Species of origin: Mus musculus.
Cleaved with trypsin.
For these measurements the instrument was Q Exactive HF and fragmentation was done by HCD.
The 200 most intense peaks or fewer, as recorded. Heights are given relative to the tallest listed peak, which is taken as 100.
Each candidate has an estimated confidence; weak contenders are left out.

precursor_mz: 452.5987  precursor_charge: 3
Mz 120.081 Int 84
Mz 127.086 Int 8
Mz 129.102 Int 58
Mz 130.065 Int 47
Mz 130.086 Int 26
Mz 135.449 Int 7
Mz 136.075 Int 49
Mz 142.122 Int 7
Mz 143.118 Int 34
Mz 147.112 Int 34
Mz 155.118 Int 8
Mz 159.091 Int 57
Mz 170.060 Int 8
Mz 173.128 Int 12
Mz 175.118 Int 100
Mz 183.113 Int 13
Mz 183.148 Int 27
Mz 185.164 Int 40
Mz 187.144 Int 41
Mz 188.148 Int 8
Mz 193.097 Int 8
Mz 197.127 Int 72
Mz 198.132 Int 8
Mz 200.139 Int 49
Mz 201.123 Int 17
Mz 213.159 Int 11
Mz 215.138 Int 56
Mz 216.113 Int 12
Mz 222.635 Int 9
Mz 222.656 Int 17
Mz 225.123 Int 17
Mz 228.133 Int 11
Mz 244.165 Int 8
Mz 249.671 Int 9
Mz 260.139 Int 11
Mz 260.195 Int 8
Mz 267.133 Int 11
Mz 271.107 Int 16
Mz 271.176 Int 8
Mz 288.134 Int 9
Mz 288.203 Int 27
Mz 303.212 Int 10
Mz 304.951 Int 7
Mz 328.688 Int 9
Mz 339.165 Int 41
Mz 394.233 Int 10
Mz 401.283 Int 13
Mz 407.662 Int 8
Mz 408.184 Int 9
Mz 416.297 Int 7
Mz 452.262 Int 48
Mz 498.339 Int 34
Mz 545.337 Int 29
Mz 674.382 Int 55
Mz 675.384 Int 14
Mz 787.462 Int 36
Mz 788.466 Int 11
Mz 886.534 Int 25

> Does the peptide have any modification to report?
Modifications to report: none.

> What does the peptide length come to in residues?
Length: 11 residues.

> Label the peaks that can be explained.
175.118 (y1 +R); 303.212 (y2 +K); 416.297 (y3 +I); 545.337 (y4 +E); 674.382 (y5 +E); 787.462 (y6 +L); 394.233 (y6++); 886.534 (y7 +V); 200.139 (y3-NH3++); 328.688 (y5-H2O++); 225.123 (b2-H2O); 339.165 (b3-H2O); 215.138 (a2); 675.384 (y5 iso1); 788.466 (y6 iso1)

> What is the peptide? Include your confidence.
ELNLVLEEIKR - 99%

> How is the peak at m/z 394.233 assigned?
For m/z 394.233, the assignment is y6++: the last 6 residues (LEEIKR), charge 2+.

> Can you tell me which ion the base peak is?
m/z 175.118 is y1: the last residue (R), charge 1+.